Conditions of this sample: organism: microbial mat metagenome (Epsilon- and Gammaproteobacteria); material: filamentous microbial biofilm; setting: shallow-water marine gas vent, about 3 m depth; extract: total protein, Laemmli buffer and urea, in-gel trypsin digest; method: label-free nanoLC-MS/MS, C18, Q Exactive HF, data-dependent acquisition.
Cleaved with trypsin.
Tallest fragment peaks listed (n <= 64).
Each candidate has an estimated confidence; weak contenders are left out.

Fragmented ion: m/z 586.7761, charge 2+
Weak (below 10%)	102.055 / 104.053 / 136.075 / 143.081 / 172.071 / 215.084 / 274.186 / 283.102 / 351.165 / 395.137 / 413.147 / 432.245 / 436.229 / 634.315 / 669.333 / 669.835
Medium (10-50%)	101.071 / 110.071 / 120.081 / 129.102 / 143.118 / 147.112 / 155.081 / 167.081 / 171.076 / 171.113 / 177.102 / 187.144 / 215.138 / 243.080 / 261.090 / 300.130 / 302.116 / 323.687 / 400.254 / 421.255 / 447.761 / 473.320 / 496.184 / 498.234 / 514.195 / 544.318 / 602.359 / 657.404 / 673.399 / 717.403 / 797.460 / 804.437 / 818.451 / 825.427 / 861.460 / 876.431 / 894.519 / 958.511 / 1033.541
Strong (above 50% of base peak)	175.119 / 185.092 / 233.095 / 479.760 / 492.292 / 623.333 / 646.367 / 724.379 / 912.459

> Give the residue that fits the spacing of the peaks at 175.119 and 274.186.
The gap equals 99.067 and corresponds to valine (V), which has a residue mass of 99.068.

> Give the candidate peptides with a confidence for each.
- EMSTTMAFVR, firm

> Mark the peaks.
175.119: y1
274.186: y2
421.255: y3
492.292: y4
623.333: y5
724.379: y6
825.427: y7
912.459: y8
261.090: b2
243.080: b2-H2O
102.055: a1
233.095: a2
104.053: imm(M)
120.081: imm(F)
Probable second peptide in the scan: EAPREQHFITGAQAMAEAVKR/4 at m/z 585.80, with y4 473.320, y5 602.359, y6 673.399, y7 804.437